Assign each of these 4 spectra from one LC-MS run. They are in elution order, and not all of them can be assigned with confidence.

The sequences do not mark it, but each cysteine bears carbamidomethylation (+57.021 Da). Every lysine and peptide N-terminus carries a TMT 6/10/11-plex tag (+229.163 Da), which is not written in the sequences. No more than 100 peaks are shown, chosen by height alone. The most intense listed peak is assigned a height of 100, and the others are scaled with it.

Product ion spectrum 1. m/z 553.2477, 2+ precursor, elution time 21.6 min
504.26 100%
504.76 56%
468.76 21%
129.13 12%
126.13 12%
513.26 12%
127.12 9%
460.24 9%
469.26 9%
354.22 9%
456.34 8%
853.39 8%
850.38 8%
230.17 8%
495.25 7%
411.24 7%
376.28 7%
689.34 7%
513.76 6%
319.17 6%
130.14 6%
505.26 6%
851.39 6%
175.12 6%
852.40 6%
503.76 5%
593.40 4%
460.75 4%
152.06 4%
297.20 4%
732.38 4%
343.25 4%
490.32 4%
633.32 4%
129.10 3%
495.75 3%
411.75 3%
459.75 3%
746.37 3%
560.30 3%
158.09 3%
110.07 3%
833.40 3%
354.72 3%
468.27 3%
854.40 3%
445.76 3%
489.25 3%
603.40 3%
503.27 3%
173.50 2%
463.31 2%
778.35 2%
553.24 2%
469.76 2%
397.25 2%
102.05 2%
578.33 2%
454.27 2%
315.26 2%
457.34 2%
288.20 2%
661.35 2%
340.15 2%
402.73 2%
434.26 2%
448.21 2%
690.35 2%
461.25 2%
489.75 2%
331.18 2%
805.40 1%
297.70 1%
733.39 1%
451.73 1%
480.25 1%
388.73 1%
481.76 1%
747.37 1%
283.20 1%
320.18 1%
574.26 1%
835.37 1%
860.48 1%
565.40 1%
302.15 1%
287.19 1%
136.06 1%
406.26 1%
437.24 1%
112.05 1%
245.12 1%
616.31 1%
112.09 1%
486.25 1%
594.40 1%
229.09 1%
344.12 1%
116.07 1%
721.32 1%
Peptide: GFGS[Phospho]EGSR
Confidence: 99%
Fragment matches: [(102.05, "imm E"), (112.09, "imm R-NH3"), (126.13, "reporter"), (127.12, "reporter"), (129.13, "reporter"), (130.14, "reporter"), (158.09, "y1-NH3"), (175.12, "y1"), (230.17, "whole tag"), (245.12, "y2-NH3"), (287.19, "b1"), (302.15, "y3-NH3"), (319.17, "y3"), (320.18, "y3 isotope"), (406.26, "a2"), (434.26, "b2"), (448.21, "y4"), (504.26, "precursor-H3PO4++"), (504.76, "precursor-H3PO4++ isotope"), (505.26, "precursor-H3PO4++ 2nd isotope"), (553.24, "precursor++"), (560.30, "b4-H3PO4"), (574.26, "y6-H3PO4"), (689.34, "b5-H3PO4"), (690.35, "b5-H3PO4 isotope"), (721.32, "y7-H3PO4"), (746.37, "b6-H3PO4"), (747.37, "b6-H3PO4 isotope"), (833.40, "b7-H3PO4")]

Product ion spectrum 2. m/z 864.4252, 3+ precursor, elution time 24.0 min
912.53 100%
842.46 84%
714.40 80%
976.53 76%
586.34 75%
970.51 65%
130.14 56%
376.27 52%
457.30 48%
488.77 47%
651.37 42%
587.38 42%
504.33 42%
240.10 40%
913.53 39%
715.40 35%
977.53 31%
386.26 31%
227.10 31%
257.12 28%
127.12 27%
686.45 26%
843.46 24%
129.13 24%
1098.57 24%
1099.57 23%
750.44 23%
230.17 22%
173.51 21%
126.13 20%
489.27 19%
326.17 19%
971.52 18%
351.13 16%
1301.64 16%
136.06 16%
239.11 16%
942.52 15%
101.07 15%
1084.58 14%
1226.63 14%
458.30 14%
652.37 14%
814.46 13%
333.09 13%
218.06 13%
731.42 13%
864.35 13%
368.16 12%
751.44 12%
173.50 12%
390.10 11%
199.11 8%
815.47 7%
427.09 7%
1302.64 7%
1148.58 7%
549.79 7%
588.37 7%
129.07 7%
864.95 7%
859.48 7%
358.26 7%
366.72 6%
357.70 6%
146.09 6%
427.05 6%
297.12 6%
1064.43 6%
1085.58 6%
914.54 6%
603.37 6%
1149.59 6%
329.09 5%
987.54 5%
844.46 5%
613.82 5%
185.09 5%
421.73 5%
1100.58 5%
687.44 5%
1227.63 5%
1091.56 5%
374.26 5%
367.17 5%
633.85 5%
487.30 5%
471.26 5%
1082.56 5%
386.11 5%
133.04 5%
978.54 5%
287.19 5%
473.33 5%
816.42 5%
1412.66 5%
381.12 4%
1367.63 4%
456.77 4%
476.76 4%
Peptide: GVAEQQQQQGCGDPEVM[Oxidation]QK
Confidence: 99%
Fragment matches: [(101.07, "imm Q"), (126.13, "reporter"), (127.12, "reporter"), (129.13, "reporter"), (130.14, "reporter"), (133.04, "imm C(cam)"), (199.11, "internal PE-CO"), (218.06, "internal GC"), (227.10, "internal PE"), (230.17, "whole tag"), (257.12, "internal QQ"), (287.19, "b1"), (326.17, "internal PEV"), (333.09, "internal CGD"), (358.26, "a2"), (376.27, "y1"), (386.26, "b2"), (390.10, "internal GCGD"), (456.77, "y6-CH4SO++"), (457.30, "b3"), (458.30, "b3 isotope"), (487.30, "y2-NH3"), (488.77, "y6++"), (489.27, "y6++ isotope"), (504.33, "y2"), (586.34, "b4"), (651.37, "y3"), (652.37, "y3 isotope"), (714.40, "b5"), (715.40, "b5 isotope"), (750.44, "y4"), (751.44, "y4 isotope"), (814.46, "a6"), (842.46, "b6"), (843.46, "b6 isotope"), (844.46, "b6 2nd isotope"), (912.53, "y6-CH4SO"), (913.53, "y6-CH4SO isotope"), (914.54, "y6-CH4SO 2nd isotope"), (942.52, "a7"), (970.51, "b7"), (971.52, "b7 isotope"), (976.53, "y6"), (977.53, "y6 isotope"), (978.54, "y6 2nd isotope"), (1084.58, "y8-CH4SO"), (1085.58, "y8-CH4SO isotope"), (1091.56, "y7"), (1098.57, "b8"), (1099.57, "b8 isotope"), (1100.58, "b8 2nd isotope"), (1148.58, "y8"), (1149.59, "y8 isotope"), (1226.63, "b9"), (1227.63, "b9 isotope"), (1301.64, "y10-CH4SO"), (1302.64, "y10-CH4SO isotope")]

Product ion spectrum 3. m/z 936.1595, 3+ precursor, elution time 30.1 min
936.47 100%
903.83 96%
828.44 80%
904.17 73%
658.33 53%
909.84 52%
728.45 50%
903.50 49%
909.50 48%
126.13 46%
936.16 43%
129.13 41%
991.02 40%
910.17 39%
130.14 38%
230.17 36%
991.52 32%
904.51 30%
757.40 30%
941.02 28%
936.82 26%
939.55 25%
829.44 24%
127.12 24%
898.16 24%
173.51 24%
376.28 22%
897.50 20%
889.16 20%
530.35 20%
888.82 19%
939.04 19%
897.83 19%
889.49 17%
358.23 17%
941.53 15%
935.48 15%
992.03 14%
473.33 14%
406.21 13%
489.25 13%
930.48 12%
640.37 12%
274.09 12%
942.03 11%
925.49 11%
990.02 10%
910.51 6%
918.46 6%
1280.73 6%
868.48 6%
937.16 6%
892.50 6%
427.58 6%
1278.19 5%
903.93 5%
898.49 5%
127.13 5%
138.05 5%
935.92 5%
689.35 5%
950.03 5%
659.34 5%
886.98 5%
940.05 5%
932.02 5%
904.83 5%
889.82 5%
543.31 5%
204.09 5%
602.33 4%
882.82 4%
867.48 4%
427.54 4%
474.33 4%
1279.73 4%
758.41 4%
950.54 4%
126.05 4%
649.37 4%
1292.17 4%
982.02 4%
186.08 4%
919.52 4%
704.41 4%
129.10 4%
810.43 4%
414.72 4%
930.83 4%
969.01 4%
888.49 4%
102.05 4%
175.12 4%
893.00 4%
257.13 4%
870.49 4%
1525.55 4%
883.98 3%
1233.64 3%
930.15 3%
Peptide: QGQDVAPPPNPVPQRTS[Phospho]PTGPK
Confidence: 95%
Fragment matches: [(126.13, "reporter"), (127.12, "reporter"), (127.13, "reporter"), (129.13, "reporter"), (130.14, "reporter"), (230.17, "whole tag"), (358.23, "b1"), (376.28, "y1"), (406.21, "internal PPPN"), (473.33, "y2"), (474.33, "y2 isotope"), (530.35, "y3"), (543.31, "b3"), (602.33, "internal PPPNPV"), (640.37, "y10-H3PO4++"), (658.33, "b4"), (659.34, "b4 isotope"), (689.35, "y10++"), (728.45, "y5"), (757.40, "b5"), (758.41, "b5 isotope"), (810.43, "b6-H2O"), (828.44, "b6"), (829.44, "b6 isotope"), (892.50, "y15-H3PO4++"), (893.00, "y15-H3PO4++ isotope"), (897.50, "a7"), (898.49, "a7 isotope"), (903.50, "precursor-H3PO4+++"), (903.83, "precursor-H3PO4+++ isotope"), (904.17, "precursor-H3PO4+++ 2nd isotope"), (904.51, "precursor-H3PO4+++ 3rd isotope"), (925.49, "b7"), (930.15, "precursor-H2O+++"), (930.48, "precursor-NH3+++"), (930.83, "precursor-NH3+++ isotope"), (936.16, "precursor+++"), (941.02, "y16-H3PO4++"), (941.53, "y16-H3PO4++ isotope"), (942.03, "y16-H3PO4++ 2nd isotope"), (990.02, "y16++"), (991.02, "b17-H3PO4++"), (991.52, "b17-H3PO4++ isotope"), (992.03, "b17-H3PO4++ 2nd isotope"), (1233.64, "b10"), (1279.73, "y10-H3PO4"), (1280.73, "y10-H3PO4 isotope")]

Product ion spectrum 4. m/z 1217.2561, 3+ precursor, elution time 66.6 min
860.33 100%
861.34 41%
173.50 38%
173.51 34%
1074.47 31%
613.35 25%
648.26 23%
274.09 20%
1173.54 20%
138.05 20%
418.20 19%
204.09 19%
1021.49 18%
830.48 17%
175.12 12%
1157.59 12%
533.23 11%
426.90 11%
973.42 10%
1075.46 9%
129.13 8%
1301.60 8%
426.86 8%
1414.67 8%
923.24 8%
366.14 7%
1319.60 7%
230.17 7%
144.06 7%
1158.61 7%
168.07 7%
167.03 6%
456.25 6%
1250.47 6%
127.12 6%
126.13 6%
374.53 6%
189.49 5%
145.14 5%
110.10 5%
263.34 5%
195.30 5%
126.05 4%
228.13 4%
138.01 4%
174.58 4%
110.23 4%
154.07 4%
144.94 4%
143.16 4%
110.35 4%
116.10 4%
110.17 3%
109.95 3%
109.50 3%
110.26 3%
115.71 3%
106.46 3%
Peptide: INSS[Phospho]PNVNTTASGVEDLNIIQVTIPDDDNER
Confidence: 75%
Next best: INS[Phospho]SPNVNTTASGVEDLNIIQVTIPDDDNER - 15%
These differ only in where the modification sits.
Fragment matches, assuming the first: [(126.13, "reporter"), (127.12, "reporter"), (129.13, "reporter"), (175.12, "y1"), (228.13, "internal LN"), (230.17, "whole tag"), (418.20, "y3"), (456.25, "internal DLNI"), (533.23, "y4"), (613.35, "b4-H3PO4"), (648.26, "y5"), (860.33, "y7"), (861.34, "y7 isotope"), (973.42, "y8"), (1021.49, "b7"), (1074.47, "y9"), (1075.46, "y9 isotope"), (1173.54, "y10"), (1301.60, "y11"), (1414.67, "y12")]

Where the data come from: The sample was sourced from Homo sapiens. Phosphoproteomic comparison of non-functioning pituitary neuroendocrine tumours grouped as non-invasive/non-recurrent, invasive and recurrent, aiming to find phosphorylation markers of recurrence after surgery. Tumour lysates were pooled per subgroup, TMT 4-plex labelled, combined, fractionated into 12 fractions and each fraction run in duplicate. Experimental condition: material: pituitary tumour tissue; clinical group: non-functioning pituitary tumour; extract: TiO2 phosphopeptide enrichment; tmt channels: non-invasive/non-recurrent (126), invasive (127, 129), recurrent (130); fraction: bRPLC fraction 10. Proteins were proteolysed with trypsin. Fragmentation by HCD; spectra measured on LTQ Orbitrap.